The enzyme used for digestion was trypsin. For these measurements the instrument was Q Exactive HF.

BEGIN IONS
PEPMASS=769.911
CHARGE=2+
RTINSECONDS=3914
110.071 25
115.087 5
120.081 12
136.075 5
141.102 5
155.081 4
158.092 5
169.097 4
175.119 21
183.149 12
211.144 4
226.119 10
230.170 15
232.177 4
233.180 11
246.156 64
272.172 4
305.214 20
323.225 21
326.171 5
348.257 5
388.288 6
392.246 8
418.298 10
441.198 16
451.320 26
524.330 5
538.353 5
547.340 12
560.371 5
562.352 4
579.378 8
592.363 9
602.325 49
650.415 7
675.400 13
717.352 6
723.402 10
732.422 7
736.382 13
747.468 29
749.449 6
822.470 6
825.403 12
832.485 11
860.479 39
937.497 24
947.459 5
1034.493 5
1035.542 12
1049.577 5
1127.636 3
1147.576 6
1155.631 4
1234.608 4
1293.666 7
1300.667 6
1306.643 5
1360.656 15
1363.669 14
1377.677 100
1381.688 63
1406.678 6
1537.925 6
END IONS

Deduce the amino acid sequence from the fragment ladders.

For the precursor at m/z 769.911 in charge state 2+, the neutral mass is 1537.807 Da.

y ladder as read from the C-terminus, with water plus a proton (19.018) as the base:
y1 175.119: +156.101 = R
y2 246.156: +71.037 = A
y 602.325: +356.169 = residues left unassigned
y 717.352: +115.027 = D
y 947.459: +230.107 = a gap consistent with E + T, or M + V
y 1034.493: +87.034 = S
y 1147.576: +113.083 = L/I
MH+ exceeds the last y ion by 391.24, corresponding to S with the terminal +304.21

b ions read from the N-terminal end; the starting point is a proton (1.007):
b1 392.246: +391.239 = S with the terminal +304.21
b3 592.363: +200.117 = a gap consistent with L/I + S, or T + V
b4 723.402: +131.039 = M
b5 822.470: +99.068 = V
b6 937.497: +115.027 = D
b 1293.666: +356.169 = residues left unassigned
Step from the last b ion to MH+ less water: 227.14 = a gap consistent with A + R, or L/I + N, or Q + V

From these steps alone: (tmtpro)-SLSMVD<356.169>AR. I and L are not distinguished.

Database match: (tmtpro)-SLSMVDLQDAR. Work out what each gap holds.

356.169: LQD, 356.170 by calculation
Calculated mass 1537.809 Da; observed 1537.807 Da.

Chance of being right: 0.99
Fragment ions:
175.119 y1
246.156 y2
602.325 y5
717.352 y6
947.459 y8
1034.493 y9
1147.576 y10
392.246 b1
592.363 b3
723.402 b4
822.470 b5
937.497 b6
1293.666 b9
158.092 y1-NH3
305.214 intact tag